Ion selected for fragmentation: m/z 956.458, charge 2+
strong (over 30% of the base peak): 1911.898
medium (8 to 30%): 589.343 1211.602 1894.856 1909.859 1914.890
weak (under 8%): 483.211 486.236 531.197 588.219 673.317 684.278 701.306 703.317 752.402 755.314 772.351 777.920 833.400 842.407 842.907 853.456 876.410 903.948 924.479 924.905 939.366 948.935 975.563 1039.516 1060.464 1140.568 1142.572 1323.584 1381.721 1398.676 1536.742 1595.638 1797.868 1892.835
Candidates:
- NNQC(+71.04)GIATDATYPIMTK (75%)
Observed mass: 1910.901 Da
Peak identities: {"531.197": "b4", "588.219": "b5", "589.343": "y5", "684.278": "b6-NH3", "701.306": "b6", "752.402": "y6", "755.314": "b7-NH3", "772.351": "b7", "833.400": "y15-H2O(2+)", "842.407": "y15(2+)", "842.907": "y15(2+) isotope", "853.456": "y7", "924.479": "y8", "1039.516": "y9", "1140.568": "y10", "1211.602": "y11", "1323.584": "b12", "1381.721": "y13", "1797.868": "y16", "1911.898": "prec"}

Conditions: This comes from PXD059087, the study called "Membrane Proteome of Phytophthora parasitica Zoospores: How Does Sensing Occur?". This sample is of Phytophthora nicotianae origin. Cleavage enzyme: trypsin. The instrument used was timsTOF Pro.